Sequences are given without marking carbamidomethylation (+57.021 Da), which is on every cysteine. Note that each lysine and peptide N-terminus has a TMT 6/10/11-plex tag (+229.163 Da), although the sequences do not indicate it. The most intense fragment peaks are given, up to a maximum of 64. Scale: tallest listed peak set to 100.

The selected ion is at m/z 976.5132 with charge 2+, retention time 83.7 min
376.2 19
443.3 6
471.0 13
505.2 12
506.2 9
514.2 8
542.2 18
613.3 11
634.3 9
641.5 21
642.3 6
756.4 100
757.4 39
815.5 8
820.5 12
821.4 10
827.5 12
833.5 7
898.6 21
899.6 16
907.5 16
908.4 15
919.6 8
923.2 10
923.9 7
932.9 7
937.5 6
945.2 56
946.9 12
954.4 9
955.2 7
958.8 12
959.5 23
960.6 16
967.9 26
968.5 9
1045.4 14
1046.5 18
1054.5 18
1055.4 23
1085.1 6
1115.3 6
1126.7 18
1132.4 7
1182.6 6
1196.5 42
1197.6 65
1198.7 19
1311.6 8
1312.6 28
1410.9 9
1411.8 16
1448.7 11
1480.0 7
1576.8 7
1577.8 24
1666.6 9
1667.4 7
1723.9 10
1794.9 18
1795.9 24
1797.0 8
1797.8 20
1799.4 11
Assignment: GPSAVDAAFSWEEK (almost certain)
Monoisotopic mass: 1951.0093 Da; Error: +1.3 ppm; Bonds covered: 11 of 13; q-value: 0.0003; Source protein: Hemopexin (HPX, P02790); Residues: 304-317; Peptide ends: one end was not made by the enzyme; Order not fixed by the main ion series: P2-A4
Peaks accounted for:
m/z 376.2: y1
m/z 443.3: a3
m/z 505.2: y2
m/z 514.2: a4
m/z 542.2: b4
m/z 613.3: a5
m/z 634.3: y3
m/z 641.5: b5
m/z 642.3: b5 13C
m/z 756.4: b6
m/z 757.4: b6 13C
m/z 820.5: y4
m/z 827.5: b7
m/z 833.5: y13^2+
m/z 898.6: b8
m/z 907.5: y5
m/z 1045.4: b9
m/z 1054.5: y6
m/z 1132.4: b10
m/z 1196.5: y8
m/z 1311.6: y9
m/z 1410.9: y10
m/z 1576.8: b13

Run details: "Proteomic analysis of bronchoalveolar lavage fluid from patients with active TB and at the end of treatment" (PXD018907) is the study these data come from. Sample source (organism): Homo sapiens. Experimental condition: material: bronchoalveolar lavage fluid supernatant; mixed groups: active TB pretreatment and end of treatment in one TMT set; extract: albumin and IgG depleted, C18 StageTip fractionated peptides; fraction: fraction 4. Digest: trypsin. Which instrument and fragmentation? Orbitrap Fusion Lumos and CID. Fragment tolerance: 0.5 m/z.